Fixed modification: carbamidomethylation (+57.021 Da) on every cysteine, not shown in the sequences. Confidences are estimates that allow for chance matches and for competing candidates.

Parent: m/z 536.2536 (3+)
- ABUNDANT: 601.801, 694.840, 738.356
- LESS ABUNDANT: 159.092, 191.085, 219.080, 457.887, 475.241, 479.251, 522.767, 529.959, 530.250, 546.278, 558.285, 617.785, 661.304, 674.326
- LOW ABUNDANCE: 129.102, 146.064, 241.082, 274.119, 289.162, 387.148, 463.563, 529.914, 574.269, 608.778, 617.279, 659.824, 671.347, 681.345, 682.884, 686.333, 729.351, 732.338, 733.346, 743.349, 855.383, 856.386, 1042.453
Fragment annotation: y11++ at 601.801, y12++ at 694.840, y13++ at 738.356, y10++ at 558.285, Imm-W at 159.092, b2+ at 219.080, a2+ at 191.085, y9++ at 522.767, y8++ at 479.251, precursor-H2O+++ at 530.250, y13-H2O++ at 729.351, y1-H2O+ at 129.102, y12+++ at 463.563, y12-NH3++ at 686.333, b3-H2O+ at 387.148, SW internal at 274.119
Proposed peptide: MSWSASPQMRNSPK, probability 90%
PTMs: none; Molecular formula: C67H107N21O21S2; Precursor error: -0.1 ppm; Matched intensity: 64%

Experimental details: Experimental condition: run type: standard. The fragmentation method was HCD. Source: synthetic peptides.